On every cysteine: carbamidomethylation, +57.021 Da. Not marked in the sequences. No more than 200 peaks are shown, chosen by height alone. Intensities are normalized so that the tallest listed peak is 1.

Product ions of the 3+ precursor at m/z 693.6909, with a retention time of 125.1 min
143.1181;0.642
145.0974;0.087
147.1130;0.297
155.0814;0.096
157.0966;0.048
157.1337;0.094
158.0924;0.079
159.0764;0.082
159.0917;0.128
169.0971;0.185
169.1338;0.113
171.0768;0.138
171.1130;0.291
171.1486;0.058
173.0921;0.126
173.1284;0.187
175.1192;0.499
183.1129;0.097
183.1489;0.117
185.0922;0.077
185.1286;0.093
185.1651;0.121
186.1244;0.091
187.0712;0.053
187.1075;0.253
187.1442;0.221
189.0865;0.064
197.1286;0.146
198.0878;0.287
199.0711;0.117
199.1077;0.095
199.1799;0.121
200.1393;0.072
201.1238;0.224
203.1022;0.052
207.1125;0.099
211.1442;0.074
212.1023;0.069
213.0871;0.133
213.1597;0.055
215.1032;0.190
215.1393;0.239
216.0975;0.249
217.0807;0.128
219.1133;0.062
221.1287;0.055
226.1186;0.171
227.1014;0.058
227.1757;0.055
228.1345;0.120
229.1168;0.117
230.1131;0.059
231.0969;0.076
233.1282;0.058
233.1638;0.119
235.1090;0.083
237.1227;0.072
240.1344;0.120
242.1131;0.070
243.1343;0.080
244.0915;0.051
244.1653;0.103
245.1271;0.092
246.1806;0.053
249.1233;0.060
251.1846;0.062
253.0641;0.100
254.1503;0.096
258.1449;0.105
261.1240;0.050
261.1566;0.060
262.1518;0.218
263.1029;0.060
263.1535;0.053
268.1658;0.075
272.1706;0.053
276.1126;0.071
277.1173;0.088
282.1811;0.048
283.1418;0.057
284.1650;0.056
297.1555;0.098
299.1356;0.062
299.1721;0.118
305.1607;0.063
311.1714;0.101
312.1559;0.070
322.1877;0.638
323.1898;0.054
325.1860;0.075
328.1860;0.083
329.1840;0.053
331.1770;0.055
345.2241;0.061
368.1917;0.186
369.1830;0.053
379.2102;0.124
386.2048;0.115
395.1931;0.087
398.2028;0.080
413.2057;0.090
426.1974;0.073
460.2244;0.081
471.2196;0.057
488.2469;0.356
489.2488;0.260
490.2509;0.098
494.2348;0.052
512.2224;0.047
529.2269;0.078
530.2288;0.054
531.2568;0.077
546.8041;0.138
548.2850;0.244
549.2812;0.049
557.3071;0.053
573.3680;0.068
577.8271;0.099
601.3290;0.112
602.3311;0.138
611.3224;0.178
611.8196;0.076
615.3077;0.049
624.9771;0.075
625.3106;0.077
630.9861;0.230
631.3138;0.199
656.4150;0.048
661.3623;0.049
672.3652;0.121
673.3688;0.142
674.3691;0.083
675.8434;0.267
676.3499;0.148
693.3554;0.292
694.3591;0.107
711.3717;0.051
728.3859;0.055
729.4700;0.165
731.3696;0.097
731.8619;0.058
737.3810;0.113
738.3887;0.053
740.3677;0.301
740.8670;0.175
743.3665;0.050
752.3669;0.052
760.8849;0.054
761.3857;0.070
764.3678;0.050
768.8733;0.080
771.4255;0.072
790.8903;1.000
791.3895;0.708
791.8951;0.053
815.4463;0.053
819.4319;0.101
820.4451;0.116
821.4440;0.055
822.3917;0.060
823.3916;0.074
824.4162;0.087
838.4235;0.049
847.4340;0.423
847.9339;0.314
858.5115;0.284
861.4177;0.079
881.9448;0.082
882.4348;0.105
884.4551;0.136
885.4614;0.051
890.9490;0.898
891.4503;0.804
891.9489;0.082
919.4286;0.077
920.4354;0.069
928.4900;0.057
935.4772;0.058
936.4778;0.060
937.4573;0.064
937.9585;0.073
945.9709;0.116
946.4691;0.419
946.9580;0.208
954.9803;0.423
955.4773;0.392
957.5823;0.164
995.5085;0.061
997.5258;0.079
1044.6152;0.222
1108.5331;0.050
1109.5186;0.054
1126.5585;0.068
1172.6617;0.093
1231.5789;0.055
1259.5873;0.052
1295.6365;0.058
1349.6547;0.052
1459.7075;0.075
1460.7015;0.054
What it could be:
1) AVQSITEEEFQRIPEFR, probability 99%
Molecular formula: C92H143N25O30; Share of listed intensity explained: 50%; Source protein: L-aminoadipate-semialdehyde dehydrogenase-phosphopantetheinyl transferase (CELE_T04G9.4, Q22171); Position in protein: 32-48; Order not shown by the fragments: A1-V2, F10-R12
Fragment annotation: y12 2+ at 790.8903, y14 2+ at 890.9490, y14 2+ M+1 at 891.4503, y12 2+ M+1 at 791.3895, a2 at 143.1181, y2 at 322.1877, y1 at 175.1192, y15 2+ at 954.9803, y13 2+ at 847.4340, y15-NH3 2+ at 946.4691, y15 2+ M+1 at 955.4773, y13 2+ M+1 at 847.9339, y11 2+ at 740.3677, b2 at 171.1130, int. QS-H2O at 198.0878, y10 2+ at 675.8434, int. QS at 216.0975, y4 at 548.2850, int. IT at 215.1393, int. SI at 201.1238, int. IT-CO at 187.1442, int. SI-CO at 173.1284, b4-H2O at 368.1917, y9 2+ at 611.3224, y11 2+ M+1 at 740.8670, y3 2+ at 226.1186, y10 2+ M+1 at 676.3499, int. IT-H2O at 197.1286, y8 2+ at 546.8041, int. TE-H2O at 213.0871, int. VQ at 228.1345, b3 at 299.1721, int. IP-CO at 183.1489, y15-H2O 2+ at 945.9709, b4 at 386.2048, y14-NH3 2+ at 882.4348, int. QSI-H2O at 311.1714, int. SI-H2O at 183.1129, int. PE-CO at 199.1077, int. EF at 277.1173, y14-H2O 2+ at 881.9448, y14 2+ M+2 at 891.9489, y1-NH3 at 158.0924, y4-NH3 at 531.2568, y9 2+ M+1 at 611.8196, int. TE at 231.0969, int. IP at 211.1442, int. VQ-CO at 200.1393, y2-NH3 at 305.1607, y16-H2O 2+ at 995.5085, int. EF-CO at 249.1233, int. PE at 227.1014, y2 M+1 at 323.1898, y12 2+ M+2 at 791.8951, int. QSI at 329.1840, int. TE-CO at 203.1022, b7-H2O at 711.3717, y5 at 661.3623, y13-H2O 2+ at 838.4235

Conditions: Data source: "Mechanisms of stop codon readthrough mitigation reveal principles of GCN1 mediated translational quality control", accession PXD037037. Organisms in this study: Caenorhabditis elegans and Homo sapiens. Protein digestion was performed with trypsin. Fragmentation was carried out by HCD, with Q Exactive HF as the instrument.